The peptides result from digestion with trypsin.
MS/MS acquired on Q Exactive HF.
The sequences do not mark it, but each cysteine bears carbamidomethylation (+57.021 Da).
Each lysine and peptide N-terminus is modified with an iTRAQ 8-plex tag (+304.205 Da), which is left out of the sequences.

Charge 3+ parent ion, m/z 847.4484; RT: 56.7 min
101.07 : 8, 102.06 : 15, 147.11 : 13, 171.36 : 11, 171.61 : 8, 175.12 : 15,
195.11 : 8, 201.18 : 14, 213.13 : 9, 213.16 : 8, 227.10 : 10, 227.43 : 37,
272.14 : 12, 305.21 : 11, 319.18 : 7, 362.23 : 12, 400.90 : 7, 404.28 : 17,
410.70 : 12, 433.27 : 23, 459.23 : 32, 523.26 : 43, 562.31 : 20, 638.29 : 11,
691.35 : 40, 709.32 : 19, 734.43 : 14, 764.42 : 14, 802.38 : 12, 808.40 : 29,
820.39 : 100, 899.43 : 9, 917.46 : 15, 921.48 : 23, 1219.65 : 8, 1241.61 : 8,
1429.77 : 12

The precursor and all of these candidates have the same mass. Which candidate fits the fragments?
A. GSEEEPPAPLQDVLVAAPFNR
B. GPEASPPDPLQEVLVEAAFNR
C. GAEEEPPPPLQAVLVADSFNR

Answer: C
The b and y ions that match come to 2 for A, 2 for B and 14 for C.

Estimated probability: 99%
Assigned peaks:
101.07  Q immonium
102.06  E immonium
175.12  y1
195.11  PP internal
213.16  VL internal
227.10  EP internal
272.14  y2-NH3
305.21  tag ion
362.23  b1
433.27  b2
523.26  y4
562.31  b3
638.29  y5
691.35  b4
709.32  y6
802.38  b5-H2O
808.40  y7
820.39  b5
899.43  b6-H2O
917.46  b6
921.48  y8
1219.65  y11
1429.77  y13